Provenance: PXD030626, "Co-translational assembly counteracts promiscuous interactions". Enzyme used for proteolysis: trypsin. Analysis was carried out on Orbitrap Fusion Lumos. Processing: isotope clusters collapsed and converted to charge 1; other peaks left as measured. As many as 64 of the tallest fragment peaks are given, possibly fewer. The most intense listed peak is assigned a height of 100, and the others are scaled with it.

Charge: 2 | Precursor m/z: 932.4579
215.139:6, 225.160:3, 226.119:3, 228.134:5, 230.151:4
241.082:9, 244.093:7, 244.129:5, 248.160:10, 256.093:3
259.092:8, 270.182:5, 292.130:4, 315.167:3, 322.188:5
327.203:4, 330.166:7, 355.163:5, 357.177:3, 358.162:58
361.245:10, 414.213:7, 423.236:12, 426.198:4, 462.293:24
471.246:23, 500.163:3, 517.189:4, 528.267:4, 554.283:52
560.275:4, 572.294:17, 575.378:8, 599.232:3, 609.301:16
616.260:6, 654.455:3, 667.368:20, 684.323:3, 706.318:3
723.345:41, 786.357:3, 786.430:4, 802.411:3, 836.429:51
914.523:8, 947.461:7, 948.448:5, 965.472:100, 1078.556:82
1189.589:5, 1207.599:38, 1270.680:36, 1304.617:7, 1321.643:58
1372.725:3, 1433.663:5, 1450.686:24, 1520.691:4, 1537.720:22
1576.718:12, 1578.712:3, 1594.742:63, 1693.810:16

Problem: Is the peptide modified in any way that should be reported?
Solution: The answer is no.

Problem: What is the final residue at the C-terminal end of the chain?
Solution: Arginine, symbol R.

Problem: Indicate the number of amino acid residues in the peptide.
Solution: 17 residues.

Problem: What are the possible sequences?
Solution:
1. AVVGSENEIEINGETFR: 99%

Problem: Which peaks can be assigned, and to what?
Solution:
322.188 y2 +FR
423.236 y3 +T
609.301 y5 +GE
723.345 y6 +N
836.429 y7 +I
965.472 y8 +E
1078.556 y9 +I
1207.599 y10 +E
1321.643 y11 +N
1450.686 y12 +E
1537.720 y13 +S
1594.742 y14 +G
1693.810 y15 +V
270.182 b3 +AVV
327.203 b4 +G
706.318 y6-NH3
947.461 y8-H2O
948.448 y8-NH3
1189.589 y10-H2O
1304.617 y11-NH3
1433.663 y12-NH3
1520.691 y13-NH3
1576.718 y14-H2O
226.119 internal-VGS-H2O
228.134 internal-IN
244.093 internal-EN
244.129 internal-VGS
357.177 internal-NEI

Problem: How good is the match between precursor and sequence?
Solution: That is an error of +0.1 ppm, since the calculated m/z is 932.4578.

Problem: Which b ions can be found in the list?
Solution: b3 and b4.

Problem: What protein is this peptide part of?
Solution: Cell division control protein 10 (CDC10, P25342), residues 233 to 249.

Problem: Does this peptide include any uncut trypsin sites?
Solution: None were missed.